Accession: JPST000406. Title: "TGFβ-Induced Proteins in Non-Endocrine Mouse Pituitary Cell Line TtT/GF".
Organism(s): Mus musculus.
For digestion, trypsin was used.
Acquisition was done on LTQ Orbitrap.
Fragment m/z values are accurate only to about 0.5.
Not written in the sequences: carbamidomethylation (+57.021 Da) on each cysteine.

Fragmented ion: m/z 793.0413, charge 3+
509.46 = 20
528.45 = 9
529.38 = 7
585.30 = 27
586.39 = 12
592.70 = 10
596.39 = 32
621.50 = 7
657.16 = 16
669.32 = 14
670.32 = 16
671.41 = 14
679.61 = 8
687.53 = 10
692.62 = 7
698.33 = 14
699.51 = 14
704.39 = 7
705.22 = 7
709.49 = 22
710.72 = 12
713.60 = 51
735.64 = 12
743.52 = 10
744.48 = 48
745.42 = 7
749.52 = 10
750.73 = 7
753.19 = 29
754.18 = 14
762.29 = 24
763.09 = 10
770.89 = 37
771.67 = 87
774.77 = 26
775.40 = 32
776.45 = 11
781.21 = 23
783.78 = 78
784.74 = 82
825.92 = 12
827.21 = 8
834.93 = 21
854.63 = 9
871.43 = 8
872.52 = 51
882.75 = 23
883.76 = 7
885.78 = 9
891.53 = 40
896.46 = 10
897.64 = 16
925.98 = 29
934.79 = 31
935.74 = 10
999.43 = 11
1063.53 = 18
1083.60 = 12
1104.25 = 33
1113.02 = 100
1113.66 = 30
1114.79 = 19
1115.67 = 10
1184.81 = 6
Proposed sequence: NDPHLCDFIETYYLSEQVK(+6.02)
Posterior probability: 0.99
Competing matches: n/a
Mods: a heavy SILAC label on K19; Chemical formula: C100[13C]6H155N25O35S; Precursor mass error: -0.8 ppm; Intensity explained: 31%; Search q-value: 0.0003; Protein match: Ferritin heavy chain (Fth1, P09528); Residues: 126-144; Observed mass: 2376.102 Da
Identified fragments:
y4	509.46
y5	596.39
b10²⁺	621.50
y6-NH3	692.62
y6	709.49
b12-H2O²⁺	744.48
b13²⁺	834.93
y7	872.52
b14²⁺	891.53
b15²⁺	934.79
b8 or b16²⁺	999.43
b17²⁺	1063.53
b18-H2O²⁺	1104.25
b18²⁺	1113.02